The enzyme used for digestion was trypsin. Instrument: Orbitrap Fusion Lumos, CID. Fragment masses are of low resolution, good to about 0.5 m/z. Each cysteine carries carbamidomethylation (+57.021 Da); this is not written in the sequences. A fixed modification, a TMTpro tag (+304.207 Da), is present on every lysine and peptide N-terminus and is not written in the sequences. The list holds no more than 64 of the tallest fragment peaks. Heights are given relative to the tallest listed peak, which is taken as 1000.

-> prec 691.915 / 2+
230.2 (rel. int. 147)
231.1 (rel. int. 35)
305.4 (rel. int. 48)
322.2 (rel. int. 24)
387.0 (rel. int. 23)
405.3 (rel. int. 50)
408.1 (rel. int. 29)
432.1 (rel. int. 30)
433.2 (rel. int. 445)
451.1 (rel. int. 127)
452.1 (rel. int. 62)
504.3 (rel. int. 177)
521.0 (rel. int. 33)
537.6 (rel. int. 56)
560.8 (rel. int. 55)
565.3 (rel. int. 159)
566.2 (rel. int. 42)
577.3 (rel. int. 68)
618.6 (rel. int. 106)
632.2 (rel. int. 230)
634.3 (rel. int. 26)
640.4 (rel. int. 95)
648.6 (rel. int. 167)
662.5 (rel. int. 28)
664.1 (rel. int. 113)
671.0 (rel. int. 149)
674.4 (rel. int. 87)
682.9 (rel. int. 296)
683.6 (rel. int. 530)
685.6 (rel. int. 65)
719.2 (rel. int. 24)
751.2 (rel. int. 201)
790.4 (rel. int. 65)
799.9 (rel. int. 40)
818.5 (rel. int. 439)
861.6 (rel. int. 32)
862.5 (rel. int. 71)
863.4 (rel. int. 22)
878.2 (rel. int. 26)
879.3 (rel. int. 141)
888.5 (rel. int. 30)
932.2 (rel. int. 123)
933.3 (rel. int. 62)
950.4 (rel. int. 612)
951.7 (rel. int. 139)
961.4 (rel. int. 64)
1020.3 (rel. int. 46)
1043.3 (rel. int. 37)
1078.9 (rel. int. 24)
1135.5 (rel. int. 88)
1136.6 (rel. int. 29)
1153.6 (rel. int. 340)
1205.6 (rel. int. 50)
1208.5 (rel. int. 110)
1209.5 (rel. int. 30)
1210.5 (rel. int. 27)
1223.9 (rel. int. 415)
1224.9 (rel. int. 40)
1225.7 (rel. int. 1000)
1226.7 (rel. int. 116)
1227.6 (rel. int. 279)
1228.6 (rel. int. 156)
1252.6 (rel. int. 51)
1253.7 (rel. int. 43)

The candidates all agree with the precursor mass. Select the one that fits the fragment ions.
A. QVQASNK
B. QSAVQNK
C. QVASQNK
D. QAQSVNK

Option D, QAQSVNK. Matched b and y ions stand at 6 for A, 8 for B, 6 for C and 12 for D.

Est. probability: 0.99
Fragment assignments: 405.3 a1; 433.2 b1; 451.1 y1; 504.3 b2; 565.3 y2; 566.2 y2 M+1; 632.2 b3; 664.1 y3; 682.9 precursor-H2O++; 683.6 precursor-NH3++; 719.2 b4; 751.2 y4; 818.5 b5; 879.3 y5; 932.2 b6; 950.4 y6